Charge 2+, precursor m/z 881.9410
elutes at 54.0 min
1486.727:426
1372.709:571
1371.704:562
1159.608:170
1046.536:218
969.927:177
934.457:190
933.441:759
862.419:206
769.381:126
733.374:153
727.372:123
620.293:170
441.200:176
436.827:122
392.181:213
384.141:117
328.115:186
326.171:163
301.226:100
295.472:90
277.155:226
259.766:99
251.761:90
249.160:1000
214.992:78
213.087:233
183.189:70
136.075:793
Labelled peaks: y5 (620.293) | y6 (733.374) | y7 (862.419) | y8 (933.441) | y9 (1046.536) | y10 (1159.608) | y12 (1371.704) | y13 (1486.727) | b2 (277.155) | b3 (392.181) | a2 (249.160) | internal DP (213.087) | internal IDP (326.171) | internal DPD (328.115) | internal IDPD (441.200) | imm. Y (136.075) | y12 iso1 (1372.709)
Best hit: YIDPDLLAELSEEQK (99%)
Mods: none; Formula: C78H123N17O29; Calculated monoisotopic mass: 1761.8673 Da; Mass error: +0.1 ppm; Intensity explained: 82%; Backbone bonds with an ion: 8 of 14; Organism: Homo sapiens; Precursor neutral mass: 1761.867 Da

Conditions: Organism: Homo sapiens. Fragmentation type: HCD.